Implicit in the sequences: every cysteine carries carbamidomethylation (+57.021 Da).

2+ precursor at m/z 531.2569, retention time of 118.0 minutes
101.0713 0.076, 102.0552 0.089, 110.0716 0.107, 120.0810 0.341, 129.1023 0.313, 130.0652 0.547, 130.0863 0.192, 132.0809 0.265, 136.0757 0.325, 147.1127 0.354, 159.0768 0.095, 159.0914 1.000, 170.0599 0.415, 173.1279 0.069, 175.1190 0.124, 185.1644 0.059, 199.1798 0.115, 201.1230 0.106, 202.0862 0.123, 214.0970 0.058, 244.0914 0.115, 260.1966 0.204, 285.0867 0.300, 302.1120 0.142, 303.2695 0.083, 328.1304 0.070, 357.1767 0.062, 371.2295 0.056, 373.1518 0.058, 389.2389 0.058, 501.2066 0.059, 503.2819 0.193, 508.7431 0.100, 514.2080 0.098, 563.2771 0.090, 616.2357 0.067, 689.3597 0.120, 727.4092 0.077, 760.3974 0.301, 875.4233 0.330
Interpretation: WDAWNELK
Conf.: secure, 99%
Not ruled out: none found
Theoretical neutral mass: 1060.4978 Da
Mass error: +1.4 ppm
Explained intensity: 50%
Bond coverage: 7 of 7
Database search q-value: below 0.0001
Protein: Acyl-CoA-binding protein (DBI, P07108)
Residues: 56-63
Order not shown by the fragments: none
Ion assignments: 102.0552 (imm E); 129.1023 (y1-H2O); 130.0863 (y1-NH3); 147.1127 (y1); 159.0914 (imm W); 244.0914 (internal-NE); 260.1966 (y2); 302.1120 (b2); 357.1767 (internal-NEL); 371.2295 (y3-H2O); 373.1518 (b3); 389.2389 (y3); 501.2066 (internal-AWNE); 503.2819 (y4); 689.3597 (y5); 760.3974 (y6); 875.4233 (y7)

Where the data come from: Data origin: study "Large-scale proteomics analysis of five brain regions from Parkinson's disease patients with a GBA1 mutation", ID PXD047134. The sample was taken from Homo sapiens. Non-targeted proteomics of post-mortem brain tissue from Parkinson's disease patients with a GBA1 mutation, idiopathic Parkinson's disease patients and matched controls. The study asks how protein levels and pathways differ between these groups across five brain regions. The enzyme used for digestion was trypsin. The mass spectrometer used was Q Exactive HF, with HCD as the fragmentation method.